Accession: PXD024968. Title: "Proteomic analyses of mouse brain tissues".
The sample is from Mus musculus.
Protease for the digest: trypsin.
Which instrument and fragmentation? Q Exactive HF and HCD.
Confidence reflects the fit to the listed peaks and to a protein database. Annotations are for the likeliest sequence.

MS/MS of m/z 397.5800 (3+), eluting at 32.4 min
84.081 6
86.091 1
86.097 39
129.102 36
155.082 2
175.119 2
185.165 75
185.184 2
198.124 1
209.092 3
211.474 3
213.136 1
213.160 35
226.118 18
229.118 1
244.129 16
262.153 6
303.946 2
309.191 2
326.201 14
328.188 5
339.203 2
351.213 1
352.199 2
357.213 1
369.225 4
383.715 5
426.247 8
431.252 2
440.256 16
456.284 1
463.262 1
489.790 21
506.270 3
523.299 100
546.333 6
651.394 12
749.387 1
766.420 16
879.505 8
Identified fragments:
y1: 175.119
y3: 369.225
y4: 426.247
y5: 523.299
y5++: 262.153
y6: 651.394
y6++: 326.201
y7: 766.420
y7++: 383.715
y8: 879.505
y8++: 440.256
y9++: 489.790
y10++: 546.333
b2: 213.160
y3-H2O: 351.213
y3-NH3: 352.199
y5-NH3: 506.270
y7-NH3: 749.387
y8-H2O++: 431.252
a2: 185.165
int. PG: 155.082
int. LD: 229.118
int. DK: 244.129
int. VLD: 328.188
int. LDK: 357.213
int. VLDK: 456.284
immonium K-NH3: 84.081
immonium L/I: 86.097
Proposed sequence: VLVLDKPGPPR (confidence 0.99)
PTMs: none
Chemical formula: C55H95N15O14
Calculated monoisotopic mass: 1189.7183 Da
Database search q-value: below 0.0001
From protein: Titin (Ttn, A2ASS6)
Species: Mus musculus
Measured neutral mass: 1189.718 Da